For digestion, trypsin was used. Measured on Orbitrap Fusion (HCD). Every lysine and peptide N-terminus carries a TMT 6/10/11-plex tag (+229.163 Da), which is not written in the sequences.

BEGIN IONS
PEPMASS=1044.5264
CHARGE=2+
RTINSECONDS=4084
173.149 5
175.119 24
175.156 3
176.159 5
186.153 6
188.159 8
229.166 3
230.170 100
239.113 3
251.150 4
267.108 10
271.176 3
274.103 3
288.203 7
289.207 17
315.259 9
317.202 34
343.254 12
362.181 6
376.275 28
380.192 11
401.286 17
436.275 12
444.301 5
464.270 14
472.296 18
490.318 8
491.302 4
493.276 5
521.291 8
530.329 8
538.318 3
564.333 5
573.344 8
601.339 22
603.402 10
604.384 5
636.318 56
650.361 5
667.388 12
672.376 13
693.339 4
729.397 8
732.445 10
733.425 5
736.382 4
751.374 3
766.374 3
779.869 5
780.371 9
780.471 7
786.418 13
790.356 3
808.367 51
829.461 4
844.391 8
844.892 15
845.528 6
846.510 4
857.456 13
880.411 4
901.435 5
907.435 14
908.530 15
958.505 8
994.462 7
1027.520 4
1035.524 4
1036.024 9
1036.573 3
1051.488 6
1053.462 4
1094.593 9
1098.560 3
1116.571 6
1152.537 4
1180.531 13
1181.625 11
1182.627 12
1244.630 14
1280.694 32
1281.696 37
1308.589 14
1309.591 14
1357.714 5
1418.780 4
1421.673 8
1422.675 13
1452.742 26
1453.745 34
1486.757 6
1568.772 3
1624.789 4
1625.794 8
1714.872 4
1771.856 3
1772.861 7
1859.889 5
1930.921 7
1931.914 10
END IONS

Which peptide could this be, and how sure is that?
* SFGDGDVSGEQLHEILR: 90%

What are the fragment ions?
175.119: y1 | 288.203: y2 | 401.286: y3 | 530.329: y4 | 667.388: y5 | 780.471: y6 | 908.530: y7 | 1094.593: y9 | 1181.625: y10 | 1280.694: y11 | 1452.742: y13 | 1624.789: y15 | 1771.856: y16 | 317.202: b1 | 464.270: b2 | 521.291: b3 | 636.318: b4 | 693.339: b5 | 808.367: b6 | 907.435: b7 | 994.462: b8 | 1051.488: b9 | 1180.531: b10 | 1308.589: b11 | 1421.673: b12 | 779.869: b13++ | 844.391: b14++ | 271.176: y2-NH3 | 650.361: y5-NH3 | 790.356: b6-H2O | 289.207: a1 | 436.275: a2 | 780.371: a6 | 1152.537: a10 | 1035.524: parent-H2O++ | 1036.024: parent-NH3++ | 239.113: int HE-CO | 251.150: int LH | 267.108: int HE | 274.103: int SGE | 362.181: int LHE-H2O | 380.192: int LHE | 493.276: int LHEI | 230.170: whole tag | 844.892: b14++ 13C | 1182.627: y10 13C | 1281.696: y11 13C | 1309.591: b11 13C | 1422.675: b12 13C | 1453.745: y13 13C | 1625.794: y15 13C | 1772.861: y16 13C
Probably co-isolated: LEEAGGATSAQIELNK (2+), giving 376.275: y1 | 472.296: b2 | 490.318: y2 | 601.339: b3 | 603.402: y3 | 672.376: b4 | 729.397: b5 | 732.445: y4 | 786.418: b6 | 845.528: y5 | 857.456: b7 | 958.505: b8 | 1116.571: b10 | 1244.630: b11 | 1357.714: b12 | 1486.757: b13